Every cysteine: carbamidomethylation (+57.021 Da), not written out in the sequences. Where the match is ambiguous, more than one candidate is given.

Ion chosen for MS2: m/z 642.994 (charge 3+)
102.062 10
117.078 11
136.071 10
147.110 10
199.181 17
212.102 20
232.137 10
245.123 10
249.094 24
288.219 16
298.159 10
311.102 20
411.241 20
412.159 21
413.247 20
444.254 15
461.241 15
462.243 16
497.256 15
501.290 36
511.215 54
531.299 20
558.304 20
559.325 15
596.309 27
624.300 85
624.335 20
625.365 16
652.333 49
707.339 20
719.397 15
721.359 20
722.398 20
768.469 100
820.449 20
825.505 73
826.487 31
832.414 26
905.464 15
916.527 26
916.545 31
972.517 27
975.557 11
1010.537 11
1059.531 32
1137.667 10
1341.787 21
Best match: TM[Oxidation]YVIPFSM[Oxidation]GPLGGPISK - confident
Chemical formula: C88H139N19O25S2 | Matched intensity: 43% | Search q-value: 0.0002 | Protein: phosphoenolpyruvate carboxykinase (GTP) (D915_000563, A0A4E0RNQ1) | Neutral mass: 1925.960 Da | Stretches of unproven order: T1-M2, P11-S17
Explained peaks: y1 (147.11) | y8 (768.47) | y9 2+ (413.25) | y10 (972.52) | y11 (1059.53) | y13 2+ (652.33) | b2 (249.09) | b3 (412.16) | b4 (511.22) | b5 (624.30) | b6 (721.36) | a5 (596.31) | internal GGP (212.10)

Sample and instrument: Source species: Fasciola hepatica. Sample conditions: material: extracellular vesicles from excretory-secretory products; time: adult stage, 5 h culture; extract: gravity flow dialysis isolation. The proteins underwent trypsin digestion.